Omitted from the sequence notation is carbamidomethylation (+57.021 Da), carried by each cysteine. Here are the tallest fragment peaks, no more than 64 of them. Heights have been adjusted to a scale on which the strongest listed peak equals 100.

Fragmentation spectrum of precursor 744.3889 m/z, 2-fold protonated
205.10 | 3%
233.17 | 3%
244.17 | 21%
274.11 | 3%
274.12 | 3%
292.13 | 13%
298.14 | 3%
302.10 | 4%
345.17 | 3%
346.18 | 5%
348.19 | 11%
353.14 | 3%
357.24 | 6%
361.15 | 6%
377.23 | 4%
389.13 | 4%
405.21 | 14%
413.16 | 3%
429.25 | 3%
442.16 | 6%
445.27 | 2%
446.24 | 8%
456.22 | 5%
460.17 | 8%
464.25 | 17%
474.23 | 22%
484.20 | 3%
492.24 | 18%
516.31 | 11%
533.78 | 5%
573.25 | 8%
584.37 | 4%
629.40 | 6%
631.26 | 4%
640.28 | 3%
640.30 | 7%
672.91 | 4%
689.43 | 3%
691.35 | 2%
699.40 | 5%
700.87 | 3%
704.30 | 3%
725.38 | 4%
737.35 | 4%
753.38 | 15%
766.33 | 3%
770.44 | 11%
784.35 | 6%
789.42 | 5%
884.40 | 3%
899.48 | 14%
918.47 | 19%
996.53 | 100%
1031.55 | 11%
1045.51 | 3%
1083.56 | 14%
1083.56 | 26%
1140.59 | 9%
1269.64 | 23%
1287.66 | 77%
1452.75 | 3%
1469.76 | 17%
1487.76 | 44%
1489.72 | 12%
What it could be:
1. SIFGSPEADNLLPK	secure, 99%
Chemical formula: C67H106N16O22; Mass error: -2.4 ppm; Matched intensity: 63%; Backbone bonds with an ion: 11 of 13; Protein match: Glutamate decarboxylase (Amuc_0372, B2UN99); Species: Akkermansia muciniphila; Cleavage: one end was not made by the enzyme; Residues whose order the peaks leave open: N10-L11, P13-K14
Ions assigned: y2 (244.17), internal-PEA (298.14), b3 (348.19), y3 (357.24), b4 (405.21), internal-PEAD (413.16), a5 (464.25), b5-H2O (474.23), b5 (492.24), y10-NH3(2+) (533.78), y5 (584.37), y6 (699.40), y13(2+) (700.87), y7 (770.44), y8 (899.48), y9 (996.53), y10 (1083.56), y11 (1140.59), y12-H2O (1269.64), y12 (1287.66), parent (1487.76)

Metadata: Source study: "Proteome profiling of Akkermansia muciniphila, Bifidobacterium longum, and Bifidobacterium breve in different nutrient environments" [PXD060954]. Sample from Akkermansia muciniphila ATCC BAA-835. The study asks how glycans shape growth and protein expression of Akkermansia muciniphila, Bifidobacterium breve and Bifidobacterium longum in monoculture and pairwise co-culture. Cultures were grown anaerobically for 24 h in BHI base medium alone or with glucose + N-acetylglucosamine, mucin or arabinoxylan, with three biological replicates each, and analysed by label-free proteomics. Sample details: strain: ATCC BAA-835; treatment: monoculture; medium: BHI base medium; material: cell pellet; time: 24 h. The protease used was trypsin. These spectra were measured on timsTOF Pro.